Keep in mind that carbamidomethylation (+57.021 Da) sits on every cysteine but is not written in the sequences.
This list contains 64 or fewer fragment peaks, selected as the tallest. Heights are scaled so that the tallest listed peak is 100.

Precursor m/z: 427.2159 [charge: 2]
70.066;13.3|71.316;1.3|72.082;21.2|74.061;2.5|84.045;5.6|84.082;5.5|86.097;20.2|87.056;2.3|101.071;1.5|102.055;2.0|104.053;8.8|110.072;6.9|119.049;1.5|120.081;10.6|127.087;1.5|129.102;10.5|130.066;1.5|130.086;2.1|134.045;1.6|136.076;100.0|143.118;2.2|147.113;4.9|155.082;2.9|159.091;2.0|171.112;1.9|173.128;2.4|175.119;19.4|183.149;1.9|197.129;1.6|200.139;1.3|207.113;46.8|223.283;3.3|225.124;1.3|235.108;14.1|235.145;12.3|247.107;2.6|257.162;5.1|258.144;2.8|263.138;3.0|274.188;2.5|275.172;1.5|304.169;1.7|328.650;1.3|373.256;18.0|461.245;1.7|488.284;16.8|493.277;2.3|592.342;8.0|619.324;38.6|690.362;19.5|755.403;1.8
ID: YAMDVVR
Probability: 0.99
Runners-up: none in contention
Precursor mass error: +1.0 ppm
Explained intensity: 67%
Cleavages seen: 6 of 6
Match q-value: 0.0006
Protein match: Inorganic pyrophosphatase (BJF96_g1998, A0A2J8CCJ2)
Position in protein: 217-223
Species: Verticillium dahliae
Neutral mass: 852.417 Da
Residues whose order the peaks leave open: none
Annotated peaks: 175.119: y1; 274.188: y2; 373.256: y3; 488.284: y4; 619.324: y5; 690.362: y6; 235.108: b2; 257.162: y2-NH3; 207.113: a2; 72.082: V immonium; 104.053: M immonium; 136.076: Y immonium

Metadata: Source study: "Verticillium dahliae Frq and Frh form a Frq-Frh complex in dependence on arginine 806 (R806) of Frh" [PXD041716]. The sample analysed here came from Verticillium dahliae JR2. Sample conditions: strain: JR2; material: mycelium; medium: simulated xylem medium; time: 2 days; extract: GFP pull-down eluate. The digest was prepared with trypsin. Data acquired on Q Exactive HF. The software merged each recognised isotope cluster into one peak at charge 1.